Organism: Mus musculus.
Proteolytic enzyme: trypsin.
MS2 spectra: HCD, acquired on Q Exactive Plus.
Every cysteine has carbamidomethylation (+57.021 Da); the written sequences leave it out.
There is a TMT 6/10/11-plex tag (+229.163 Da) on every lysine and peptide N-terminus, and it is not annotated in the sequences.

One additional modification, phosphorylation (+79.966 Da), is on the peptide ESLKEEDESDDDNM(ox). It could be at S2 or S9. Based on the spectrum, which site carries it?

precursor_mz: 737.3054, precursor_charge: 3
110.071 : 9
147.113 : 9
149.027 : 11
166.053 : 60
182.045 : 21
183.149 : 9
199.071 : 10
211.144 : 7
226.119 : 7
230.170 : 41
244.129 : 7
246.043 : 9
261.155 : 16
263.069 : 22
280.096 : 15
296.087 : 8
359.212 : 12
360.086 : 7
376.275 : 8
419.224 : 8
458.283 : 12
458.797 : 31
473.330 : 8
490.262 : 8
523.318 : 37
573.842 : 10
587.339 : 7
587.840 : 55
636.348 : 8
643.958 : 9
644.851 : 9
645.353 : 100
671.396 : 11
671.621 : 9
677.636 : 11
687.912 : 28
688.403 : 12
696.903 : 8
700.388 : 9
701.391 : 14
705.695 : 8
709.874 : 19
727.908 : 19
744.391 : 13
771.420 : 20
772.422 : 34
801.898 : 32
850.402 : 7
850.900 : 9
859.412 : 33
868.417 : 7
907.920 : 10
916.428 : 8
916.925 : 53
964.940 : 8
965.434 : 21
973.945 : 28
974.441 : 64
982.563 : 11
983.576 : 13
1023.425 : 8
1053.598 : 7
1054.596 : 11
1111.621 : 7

The fragment evidence, b5^2 at 523.318, b6^2 at 587.840 and b7^2 at 645.353, agrees with S9 but not with S2. The modified residue is S9: ESLKEEDES(ph)DDDNM(ox).

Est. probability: 99%
Interpreted peaks: 166.053 = y1, 230.170 = whole tag, 263.069 = y2-NH3, 280.096 = y2, 359.212 = b1, 458.797 = b4^2, 523.318 = b5^2, 587.840 = b6^2, 636.348 = b7-H2O^2, 645.353 = b7^2, 709.874 = b8^2, 744.391 = b9-H3PO4^2, 801.898 = b10-H3PO4^2, 859.412 = b11-H3PO4^2, 916.925 = b12-H3PO4^2, 973.945 = b13-H3PO4^2, 974.441 = b13-H3PO4^2 iso1